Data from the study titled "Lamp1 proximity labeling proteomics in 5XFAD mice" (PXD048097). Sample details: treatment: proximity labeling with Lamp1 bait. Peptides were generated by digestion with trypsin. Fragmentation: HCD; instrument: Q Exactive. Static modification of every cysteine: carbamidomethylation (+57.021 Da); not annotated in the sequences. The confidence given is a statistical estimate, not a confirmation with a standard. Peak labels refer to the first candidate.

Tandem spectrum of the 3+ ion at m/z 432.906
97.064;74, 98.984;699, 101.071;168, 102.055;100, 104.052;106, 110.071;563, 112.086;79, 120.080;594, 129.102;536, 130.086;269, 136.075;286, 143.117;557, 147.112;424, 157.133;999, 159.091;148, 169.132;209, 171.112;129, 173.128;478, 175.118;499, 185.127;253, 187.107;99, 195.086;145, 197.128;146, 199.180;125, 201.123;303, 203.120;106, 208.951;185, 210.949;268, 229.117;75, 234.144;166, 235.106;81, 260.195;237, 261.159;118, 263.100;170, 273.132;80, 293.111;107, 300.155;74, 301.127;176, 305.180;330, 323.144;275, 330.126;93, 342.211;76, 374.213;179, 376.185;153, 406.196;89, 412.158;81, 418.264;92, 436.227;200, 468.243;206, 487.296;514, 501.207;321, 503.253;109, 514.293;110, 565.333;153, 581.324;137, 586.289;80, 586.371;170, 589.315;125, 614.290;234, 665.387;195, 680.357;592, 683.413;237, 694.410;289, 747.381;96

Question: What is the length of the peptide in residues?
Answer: Number of residues: 11.

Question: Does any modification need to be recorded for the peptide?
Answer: No modification to report.

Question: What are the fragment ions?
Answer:
175.118: y(1) +R
374.213: y(3) +AQ
487.296: y(4) +L
683.413: y(6) +PV
342.211: y(6)(2+)
301.127: b(2) +HY
501.207: b(4) +EA
614.290: b(5) +I
412.158: b(3)-H2O
273.132: a(2)
101.071: imm(Q)
102.055: imm(E)
110.071: imm(H)
112.086: imm(R-NH3)
136.075: imm(Y)

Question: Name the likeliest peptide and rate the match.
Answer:
  HYEAIPVLAQR (99%)

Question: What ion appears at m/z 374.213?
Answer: You are looking at y(3) at m/z 374.213, which corresponds to the last 3 residues (AQR), charge 1+.

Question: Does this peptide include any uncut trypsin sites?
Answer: None were missed.

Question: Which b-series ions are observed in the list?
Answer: b2, b4 and b5.